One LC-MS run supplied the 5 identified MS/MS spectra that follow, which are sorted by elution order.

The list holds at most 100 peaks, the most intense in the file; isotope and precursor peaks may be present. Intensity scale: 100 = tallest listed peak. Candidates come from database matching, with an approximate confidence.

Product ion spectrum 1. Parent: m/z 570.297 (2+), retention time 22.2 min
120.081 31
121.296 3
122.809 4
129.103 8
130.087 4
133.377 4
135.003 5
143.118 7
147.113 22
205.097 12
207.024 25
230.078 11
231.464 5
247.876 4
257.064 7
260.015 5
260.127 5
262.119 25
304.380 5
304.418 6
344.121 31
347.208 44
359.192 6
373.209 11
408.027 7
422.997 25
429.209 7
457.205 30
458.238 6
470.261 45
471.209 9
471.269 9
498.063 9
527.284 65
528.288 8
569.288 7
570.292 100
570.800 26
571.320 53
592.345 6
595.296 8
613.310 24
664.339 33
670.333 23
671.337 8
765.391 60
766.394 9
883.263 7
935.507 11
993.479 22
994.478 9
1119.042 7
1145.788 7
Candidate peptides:
#1 FGGITHGPPEK (confidence 0.99)
Source protein: Very long-chain specific acyl-CoA dehydrogenase, mitochondrial (ACADVL, P49748) | Stretches of unproven order: F1-G2, P9-E10
Annotation: 147.113 (y1+) | 373.209 (y3+) | 470.261 (y4+) | 527.284 (y5+) | 664.339 (y6+) | 765.391 (y7+) | 205.097 (b2+) | 262.119 (b3+) | 613.310 (b6+) | 670.333 (b7+) | 993.479 (b10+) | 129.103 (y1-H2O+) | 130.087 (y1-NH3+) | 458.238 (b5-H2O+) | 595.296 (b6-H2O+) | 120.081 (immonium F) | 471.269 (y4+ isotope) | 528.288 (y5+ isotope) | 671.337 (b7+ isotope) | 766.394 (y7+ isotope) | 994.478 (b10+ isotope)

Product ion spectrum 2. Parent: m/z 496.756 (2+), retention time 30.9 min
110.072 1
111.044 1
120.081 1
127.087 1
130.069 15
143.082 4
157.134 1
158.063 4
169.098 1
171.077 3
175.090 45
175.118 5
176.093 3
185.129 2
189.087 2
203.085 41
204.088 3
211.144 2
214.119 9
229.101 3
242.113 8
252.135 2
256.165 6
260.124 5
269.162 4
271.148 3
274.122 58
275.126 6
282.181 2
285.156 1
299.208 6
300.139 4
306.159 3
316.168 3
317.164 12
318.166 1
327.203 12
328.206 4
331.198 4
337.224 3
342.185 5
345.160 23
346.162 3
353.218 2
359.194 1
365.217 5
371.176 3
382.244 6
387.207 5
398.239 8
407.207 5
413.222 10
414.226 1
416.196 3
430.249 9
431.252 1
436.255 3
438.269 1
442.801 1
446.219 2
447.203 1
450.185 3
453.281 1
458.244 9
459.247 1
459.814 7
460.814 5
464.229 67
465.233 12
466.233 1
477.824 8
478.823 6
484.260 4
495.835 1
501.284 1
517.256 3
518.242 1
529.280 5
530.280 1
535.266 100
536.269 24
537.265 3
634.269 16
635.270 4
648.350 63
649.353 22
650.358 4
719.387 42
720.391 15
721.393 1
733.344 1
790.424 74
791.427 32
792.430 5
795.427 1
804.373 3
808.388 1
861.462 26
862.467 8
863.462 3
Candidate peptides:
#1 MAAALAGTMR (confidence 0.99)
Source protein: Very long-chain specific acyl-CoA dehydrogenase, mitochondrial (ACADVL, P49748) | Stretches of unproven order: none
Annotation: 175.118 (y1+) | 306.159 (y2+) | 407.207 (y3+) | 464.229 (y4+) | 535.266 (y5+) | 648.350 (y6+) | 719.387 (y7+) | 790.424 (y8+) | 861.462 (y9+) | 203.085 (b2+) | 274.122 (b3+) | 345.160 (b4+) | 458.244 (b5+) | 529.280 (b6+) | 446.219 (y4-H2O+) | 447.203 (y4-NH3+) | 517.256 (y5-H2O+) | 518.242 (y5-NH3+) | 316.168 (y6-NH3++) | 387.207 (y8-NH3++) | 175.090 (a2+) | 317.164 (a4+) | 430.249 (a5+) | 501.284 (a6+) | 143.082 (AA internal) | 157.134 (AL-CO internal) | 185.129 (AL internal) | 214.119 (AAA internal) | 256.165 (AAL internal) | 327.203 (AAAL internal) | 176.093 (a2+ isotope) | 204.088 (b2+ isotope) | 275.126 (b3+ isotope) | 318.166 (a4+ isotope) | 328.206 (AAAL internal isotope) | 346.162 (b4+ isotope) | 431.252 (a5+ isotope) | 459.247 (b5+ isotope) | 465.233 (y4+ isotope) | 466.233 (y4+ 2nd isotope) | 530.280 (b6+ isotope) | 536.269 (y5+ isotope) | 649.353 (y6+ isotope) | 650.358 (y6+ 2nd isotope) | 720.391 (y7+ isotope) | 721.393 (y7+ 2nd isotope) | 791.427 (y8+ isotope) | 792.430 (y8+ 2nd isotope) | 862.467 (y9+ isotope)

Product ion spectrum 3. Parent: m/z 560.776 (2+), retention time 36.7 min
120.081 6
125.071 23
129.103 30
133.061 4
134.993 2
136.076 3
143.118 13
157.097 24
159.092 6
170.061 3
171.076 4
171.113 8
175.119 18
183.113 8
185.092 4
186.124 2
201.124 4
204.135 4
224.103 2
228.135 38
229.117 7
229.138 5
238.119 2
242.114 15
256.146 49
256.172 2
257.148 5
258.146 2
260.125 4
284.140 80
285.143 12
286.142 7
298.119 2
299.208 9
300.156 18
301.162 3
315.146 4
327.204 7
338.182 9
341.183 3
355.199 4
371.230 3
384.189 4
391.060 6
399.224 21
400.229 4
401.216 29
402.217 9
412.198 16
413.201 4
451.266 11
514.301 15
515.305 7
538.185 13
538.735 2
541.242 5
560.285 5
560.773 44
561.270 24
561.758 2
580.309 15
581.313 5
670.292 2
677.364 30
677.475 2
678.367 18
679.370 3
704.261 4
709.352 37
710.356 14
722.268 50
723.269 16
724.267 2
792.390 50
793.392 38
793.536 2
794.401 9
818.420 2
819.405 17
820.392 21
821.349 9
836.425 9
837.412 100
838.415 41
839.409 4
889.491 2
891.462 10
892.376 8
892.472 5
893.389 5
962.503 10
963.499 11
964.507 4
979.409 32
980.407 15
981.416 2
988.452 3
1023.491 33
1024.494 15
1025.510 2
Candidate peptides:
#1 PWQQ[Deamidated]ELYR (confidence 0.99)
Source protein: Very long-chain specific acyl-CoA dehydrogenase, mitochondrial (ACADVL, P49748) | Stretches of unproven order: none
Annotation: 175.119 (y1+) | 338.182 (y2+) | 451.266 (y3+) | 580.309 (y4+) | 709.352 (y5+) | 837.412 (y6+) | 1023.491 (y7+) | 284.140 (b2+) | 412.198 (b3+) | 541.242 (b4+) | 819.405 (y6-H2O+) | 820.392 (y6-NH3+) | 256.146 (a2+) | 560.773 (precursor++) | 315.146 (WQ internal) | 136.076 (immonium Y) | 159.092 (immonium W) | 257.148 (a2+ isotope) | 285.143 (b2+ isotope) | 413.201 (b3+ isotope) | 561.270 (precursor++ isotope) | 581.313 (y4+ isotope) | 710.356 (y5+ isotope) | 838.415 (y6+ isotope) | 1024.494 (y7+ isotope)

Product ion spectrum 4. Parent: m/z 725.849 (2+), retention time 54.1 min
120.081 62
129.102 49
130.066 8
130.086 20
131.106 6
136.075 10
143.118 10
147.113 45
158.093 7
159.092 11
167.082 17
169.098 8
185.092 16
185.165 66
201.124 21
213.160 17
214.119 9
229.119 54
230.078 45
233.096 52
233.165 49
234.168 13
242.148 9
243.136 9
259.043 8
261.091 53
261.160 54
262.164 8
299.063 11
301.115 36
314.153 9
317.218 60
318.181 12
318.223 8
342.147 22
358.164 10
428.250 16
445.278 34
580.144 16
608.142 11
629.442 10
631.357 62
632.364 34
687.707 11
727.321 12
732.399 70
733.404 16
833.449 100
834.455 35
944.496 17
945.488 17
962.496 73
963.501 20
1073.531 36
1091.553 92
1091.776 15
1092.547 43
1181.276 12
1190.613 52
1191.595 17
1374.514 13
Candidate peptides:
#1 EMVEETTWQGLK (confidence 0.99)
Source protein: Very long-chain specific acyl-CoA dehydrogenase, mitochondrial (ACADVL, P49748) | Stretches of unproven order: E1-M2, G10-L11
Annotation: 147.113 (y1+) | 317.218 (y3+) | 445.278 (y4+) | 631.357 (y5+) | 732.399 (y6+) | 833.449 (y7+) | 962.496 (y8+) | 1091.553 (y9+) | 1190.613 (y10+) | 261.091 (b2+) | 129.102 (y1-H2O+) | 130.086 (y1-NH3+) | 428.250 (y4-NH3+) | 944.496 (y8-H2O+) | 1073.531 (y9-H2O+) | 342.147 (b3-H2O+) | 233.096 (a2+) | 201.124 (VE-CO internal) | 229.119 (VE internal) | 358.164 (VEE internal) | 159.092 (immonium W) | 318.223 (y3+ isotope) | 632.364 (y5+ isotope) | 733.404 (y6+ isotope) | 834.455 (y7+ isotope) | 963.501 (y8+ isotope) | 1092.547 (y9+ isotope)

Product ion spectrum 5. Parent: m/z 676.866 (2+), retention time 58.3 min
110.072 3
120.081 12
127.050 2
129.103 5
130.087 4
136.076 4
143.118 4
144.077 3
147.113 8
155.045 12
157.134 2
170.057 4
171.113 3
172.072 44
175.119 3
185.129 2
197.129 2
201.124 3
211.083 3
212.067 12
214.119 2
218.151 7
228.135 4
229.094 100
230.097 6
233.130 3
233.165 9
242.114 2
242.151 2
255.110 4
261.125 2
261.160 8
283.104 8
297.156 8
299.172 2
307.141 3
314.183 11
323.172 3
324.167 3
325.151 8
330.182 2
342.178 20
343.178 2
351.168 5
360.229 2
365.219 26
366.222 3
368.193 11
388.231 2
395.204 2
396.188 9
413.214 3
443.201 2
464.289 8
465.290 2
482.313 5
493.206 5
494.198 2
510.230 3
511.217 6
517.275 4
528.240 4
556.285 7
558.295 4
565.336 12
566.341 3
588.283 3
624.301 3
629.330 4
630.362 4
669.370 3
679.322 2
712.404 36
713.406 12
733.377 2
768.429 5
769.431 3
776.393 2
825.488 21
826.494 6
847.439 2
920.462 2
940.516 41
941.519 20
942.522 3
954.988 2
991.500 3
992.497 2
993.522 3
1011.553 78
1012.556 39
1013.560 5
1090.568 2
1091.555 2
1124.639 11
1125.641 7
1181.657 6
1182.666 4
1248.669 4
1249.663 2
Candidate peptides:
#1 NGGLADIFTVFAK (confidence 0.99)
Source protein: Very long-chain specific acyl-CoA dehydrogenase, mitochondrial (ACADVL, P49748) | Stretches of unproven order: N1-G2
Annotation: 147.113 (y1+) | 218.151 (y2+) | 365.219 (y3+) | 464.289 (y4+) | 565.336 (y5+) | 712.404 (y6+) | 825.488 (y7+) | 940.516 (y8+) | 1011.553 (y9+) | 1124.639 (y10+) | 1181.657 (y11+) | 172.072 (b2+) | 229.094 (b3+) | 342.178 (b4+) | 413.214 (b5+) | 528.240 (b6+) | 129.103 (y1-H2O+) | 130.087 (y1-NH3+) | 201.124 (y2-NH3+) | 155.045 (b2-NH3+) | 211.083 (b3-H2O+) | 212.067 (b3-NH3+) | 324.167 (b4-H2O+) | 325.151 (b4-NH3+) | 395.204 (b5-H2O+) | 396.188 (b5-NH3+) | 510.230 (b6-H2O+) | 511.217 (b6-NH3+) | 624.301 (b7-NH3+) | 144.077 (a2+) | 314.183 (a4+) | 143.118 (GL-CO internal) | 157.134 (LA-CO internal) | 171.113 (GL internal) | 185.129 (LA internal) | 228.135 (GGL internal) | 233.165 (IF-CO internal) | 242.151 (GLA internal) | 261.160 (IF internal) | 299.172 (GGLA internal) | 120.081 (immonium F) | 230.097 (b3+ isotope) | 343.178 (b4+ isotope) | 366.222 (y3+ isotope) | 465.290 (y4+ isotope) | 566.341 (y5+ isotope) | 713.406 (y6+ isotope) | 826.494 (y7+ isotope) | 941.519 (y8+ isotope) | 942.522 (y8+ 2nd isotope) | 1012.556 (y9+ isotope) | 1013.560 (y9+ 2nd isotope) | 1125.641 (y10+ isotope) | 1182.666 (y11+ isotope)

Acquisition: Origin (species): Homo sapiens. The data were collected using HCD fragmentation.